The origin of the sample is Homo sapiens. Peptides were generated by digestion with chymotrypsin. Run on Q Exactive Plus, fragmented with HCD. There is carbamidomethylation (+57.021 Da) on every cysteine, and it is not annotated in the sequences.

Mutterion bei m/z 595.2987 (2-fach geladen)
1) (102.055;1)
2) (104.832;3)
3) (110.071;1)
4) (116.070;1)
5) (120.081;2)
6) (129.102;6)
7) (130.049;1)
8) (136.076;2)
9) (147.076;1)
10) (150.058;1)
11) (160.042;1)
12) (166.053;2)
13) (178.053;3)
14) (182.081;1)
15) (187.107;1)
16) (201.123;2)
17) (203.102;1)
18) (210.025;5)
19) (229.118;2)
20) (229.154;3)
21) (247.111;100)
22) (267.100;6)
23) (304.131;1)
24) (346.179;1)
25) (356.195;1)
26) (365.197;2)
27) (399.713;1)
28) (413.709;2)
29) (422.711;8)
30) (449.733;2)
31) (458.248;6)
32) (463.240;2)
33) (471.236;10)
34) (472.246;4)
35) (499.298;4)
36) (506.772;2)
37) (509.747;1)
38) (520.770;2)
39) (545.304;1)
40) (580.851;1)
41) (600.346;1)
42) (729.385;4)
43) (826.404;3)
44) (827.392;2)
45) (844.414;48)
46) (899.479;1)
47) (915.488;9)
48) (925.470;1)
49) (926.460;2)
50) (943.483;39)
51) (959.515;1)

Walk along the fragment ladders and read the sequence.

Since the precursor at m/z 595.2987 has charge 2+, its neutral mass is 1188.583 Da.

y ladder, read from the C-terminal end, beginning with water plus a proton (19.018):
y1 150.058: +131.040 = M
y2 247.111: +97.053 = P
y3 346.179: +99.068 = V
From the end of the y ladder to the whole peptide (MH+): 843.41 = a gap that this step does not resolve

Take a proton (1.007) as the start and read the b series from the N-terminus:
b(n) 499.298: +498.291 = a gap that this step does not resolve
b(n) 600.346: +101.048 = T
b(n) 729.385: +129.039 = E
b(n) 844.414: +115.029 = D
b(n) 943.483: +99.069 = V
Last b ion to whole peptide (MH+, less water): 228.10 = tentatively D + L/I, or E + V, or M + P, or N + N, order unknown

So far the sequence reads [498.291]TEDVPM, with masses in place of the unread parts.

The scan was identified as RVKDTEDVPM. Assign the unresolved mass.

498.291 = RVKD (calculated 498.291)
Whole peptide: calculated 1188.581 Da, measured 1188.583.

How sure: 99%
Fragment ions: 102.055 = imm. E; 150.058 = y1; 247.111 = y2; 346.179 = y3; 356.195 = b6-18^2; 365.197 = b6^2; 413.709 = b7-18^2; 422.711 = b7^2; 463.240 = b8-18^2; 472.246 = b8^2; 499.298 = b4; 520.770 = b9^2; 600.346 = b5; 729.385 = b6; 826.404 = b7-18; 827.392 = b7-17; 844.414 = b7; 915.488 = a8; 925.470 = b8-18; 926.460 = b8-17; 943.483 = b8